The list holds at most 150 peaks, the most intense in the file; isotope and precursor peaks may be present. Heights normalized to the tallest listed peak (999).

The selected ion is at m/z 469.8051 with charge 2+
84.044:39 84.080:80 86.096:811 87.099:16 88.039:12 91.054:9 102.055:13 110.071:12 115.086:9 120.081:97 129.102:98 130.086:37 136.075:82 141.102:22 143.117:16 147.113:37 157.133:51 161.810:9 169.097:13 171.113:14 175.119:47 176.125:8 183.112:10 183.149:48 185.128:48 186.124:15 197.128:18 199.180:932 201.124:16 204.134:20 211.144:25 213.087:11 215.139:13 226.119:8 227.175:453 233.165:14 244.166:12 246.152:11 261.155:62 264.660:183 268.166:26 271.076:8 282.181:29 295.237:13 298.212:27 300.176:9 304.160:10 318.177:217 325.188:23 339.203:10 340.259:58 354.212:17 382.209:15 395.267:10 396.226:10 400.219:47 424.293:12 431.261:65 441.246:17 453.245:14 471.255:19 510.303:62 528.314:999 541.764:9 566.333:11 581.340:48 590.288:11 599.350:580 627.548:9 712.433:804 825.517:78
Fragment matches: 147.113 y1; 204.134 y2; 261.155 y3; 318.177 y4; 431.261 y5; 528.314 y6; 264.660 y6++; 599.350 y7; 300.176 y7++; 712.433 y8; 825.517 y9; 227.175 b2; 340.259 b3; 129.102 y1-H2O; 130.086 y1-NH3; 186.124 y2-H2O; 199.180 a2; 141.102 internal AP-CO; 143.117 internal LG-CO; 157.133 internal IA-CO; 169.097 internal AP; 171.113 internal LG; 183.149 internal PL-CO; 185.128 internal IA; 211.144 internal PL; 268.166 internal PLG; 282.181 internal IAP; 298.212 internal LIA; 325.188 internal PLGG; 339.203 internal APLG; 382.209 internal PLGGG; 395.267 internal LIAP; 84.080 Imm-K-NH3; 86.096 Imm-L/I; 87.099 Imm-L/I M+1
Potential peptides:
* LLIAPLGGGK (firm)
Mods: none | Monoisotopic mass: 937.5961 Da | Intensity explained: 89% | Backbone bonds with an ion: 9 of 9 | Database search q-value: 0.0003 | Protein: Beta-carotene isomerase D27-like C-terminal domain-containing protein (KIW84_064394, A0A9D4WCL2) | Position in protein: 120-129 | Order taken from the database: none

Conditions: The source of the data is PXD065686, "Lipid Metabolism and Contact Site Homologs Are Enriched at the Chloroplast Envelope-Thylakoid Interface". In terms of species, the sample is from Lathyrus oleraceus. Recorded for this sample: material: chloroplast membrane fraction; extract: sucrose gradient membrane fraction, in-gel tryptic digest. Peptides were generated by digestion with trypsin. The instrument was Orbitrap Eclipse.